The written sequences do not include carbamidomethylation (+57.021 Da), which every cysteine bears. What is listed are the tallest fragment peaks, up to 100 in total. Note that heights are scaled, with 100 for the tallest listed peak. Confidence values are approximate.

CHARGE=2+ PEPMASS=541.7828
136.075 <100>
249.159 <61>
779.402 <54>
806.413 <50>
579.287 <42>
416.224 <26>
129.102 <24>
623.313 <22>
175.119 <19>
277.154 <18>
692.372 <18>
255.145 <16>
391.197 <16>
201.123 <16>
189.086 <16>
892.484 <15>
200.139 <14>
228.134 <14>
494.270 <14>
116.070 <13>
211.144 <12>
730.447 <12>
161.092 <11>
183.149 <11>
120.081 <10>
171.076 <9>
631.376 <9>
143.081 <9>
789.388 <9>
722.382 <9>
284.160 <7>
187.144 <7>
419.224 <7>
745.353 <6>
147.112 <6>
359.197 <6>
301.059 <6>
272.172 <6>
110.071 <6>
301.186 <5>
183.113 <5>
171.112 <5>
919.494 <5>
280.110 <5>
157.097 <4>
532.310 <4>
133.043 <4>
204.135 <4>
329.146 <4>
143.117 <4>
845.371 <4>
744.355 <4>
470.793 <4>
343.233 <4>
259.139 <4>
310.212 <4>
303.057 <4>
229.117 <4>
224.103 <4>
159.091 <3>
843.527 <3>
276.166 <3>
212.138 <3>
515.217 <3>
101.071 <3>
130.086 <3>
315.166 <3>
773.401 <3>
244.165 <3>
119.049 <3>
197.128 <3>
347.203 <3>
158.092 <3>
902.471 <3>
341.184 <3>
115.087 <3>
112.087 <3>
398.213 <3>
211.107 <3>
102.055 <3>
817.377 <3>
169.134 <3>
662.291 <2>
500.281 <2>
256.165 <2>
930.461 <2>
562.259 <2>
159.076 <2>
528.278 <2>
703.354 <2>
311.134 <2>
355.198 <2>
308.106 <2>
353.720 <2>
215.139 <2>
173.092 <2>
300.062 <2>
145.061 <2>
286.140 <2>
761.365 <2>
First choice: YLNLYGSPR
Confidence: possible, 50%
Close rivals: YINLYGSPR - possible, 50%
Mass alone cannot separate the I and L versions.
Observed mass: 1081.551 Da
Peak annotations for the first candidate: imm(R-NH3) (112.09), imm(Y) (136.08), internal-GS (145.06), y1-NH3 (158.09), y1 (175.12), internal-LN-CO (200.14), internal-LN (228.13), a2 (249.16), y2-NH3 (255.15), y2 (272.17), b2 (277.15), b3 (391.20), y4-H2O (398.21), y4 (416.22), y5-NH3 (562.26), y5 (579.29), y6 (692.37), y7-NH3 (789.39), y7 (806.41), y8-NH3 (902.47), y8 (919.49)

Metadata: Sample from Homo sapiens. Sample conditions: run type: fraction series; strain: HCCLM3; material: cells; health: hepatocellular carcinoma; method: Q Exactive, data-dependent LC-MS/MS. The spectra were recorded with HCD fragmentation.